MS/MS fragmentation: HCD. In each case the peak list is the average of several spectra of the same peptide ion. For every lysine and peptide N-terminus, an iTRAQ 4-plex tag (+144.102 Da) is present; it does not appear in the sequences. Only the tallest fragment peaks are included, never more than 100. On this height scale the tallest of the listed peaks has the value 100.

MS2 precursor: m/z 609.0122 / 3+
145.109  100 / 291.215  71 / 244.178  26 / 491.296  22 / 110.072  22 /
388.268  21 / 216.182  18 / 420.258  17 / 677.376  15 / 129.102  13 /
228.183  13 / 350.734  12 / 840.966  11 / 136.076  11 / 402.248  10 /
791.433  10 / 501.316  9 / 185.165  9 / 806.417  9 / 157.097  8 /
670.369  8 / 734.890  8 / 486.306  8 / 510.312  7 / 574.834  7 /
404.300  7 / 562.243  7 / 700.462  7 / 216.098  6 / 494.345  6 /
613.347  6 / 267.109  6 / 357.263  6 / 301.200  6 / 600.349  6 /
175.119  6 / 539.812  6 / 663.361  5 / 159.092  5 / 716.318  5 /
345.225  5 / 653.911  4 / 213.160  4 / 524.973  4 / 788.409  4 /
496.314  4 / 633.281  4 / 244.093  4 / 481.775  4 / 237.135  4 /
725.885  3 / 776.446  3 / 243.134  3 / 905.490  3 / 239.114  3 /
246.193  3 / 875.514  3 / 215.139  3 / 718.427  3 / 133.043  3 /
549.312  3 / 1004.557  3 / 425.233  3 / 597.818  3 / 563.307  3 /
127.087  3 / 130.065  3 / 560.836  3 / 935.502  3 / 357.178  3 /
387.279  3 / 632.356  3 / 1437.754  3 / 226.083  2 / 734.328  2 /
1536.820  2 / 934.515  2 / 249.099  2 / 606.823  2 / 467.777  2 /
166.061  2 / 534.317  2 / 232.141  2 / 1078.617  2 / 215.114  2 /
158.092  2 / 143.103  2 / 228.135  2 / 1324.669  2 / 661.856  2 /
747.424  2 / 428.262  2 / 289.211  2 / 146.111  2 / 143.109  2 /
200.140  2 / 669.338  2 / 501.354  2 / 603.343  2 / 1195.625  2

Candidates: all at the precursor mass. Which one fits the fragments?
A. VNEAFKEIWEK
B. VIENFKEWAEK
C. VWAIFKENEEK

B.

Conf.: 99%
Marked peaks:
291.22,y(1)
146.11,y(1)²⁺
420.26,y(2)
491.30,y(3)
677.38,y(4)
806.42,y(5)
1078.62,y(6)
539.81,y(6)²⁺
613.35,y(7)²⁺
670.37,y(8)²⁺
734.89,y(9)²⁺
791.43,y(10)²⁺
244.18,b(1)
357.26,b(2)
486.31,b(3)
600.35,b(4)
747.42,b(5)
510.31,b(6)²⁺
574.83,b(7)²⁺
402.25,y(2)-H2O
788.41,y(5)-H2O
661.86,y(8)-NH3²⁺
725.89,y(9)-H2O²⁺
216.18,a(1)
603.34,precursor-NH3³⁺
215.14,internal IE-CO
216.10,internal EN-CO
226.08,internal EN-H2O
243.13,internal IE
244.09,internal EN
357.18,internal IEN
534.32,internal NFK
549.31,internal FKE
663.36,internal ENFK
159.09,immonium W
145.11,intact tag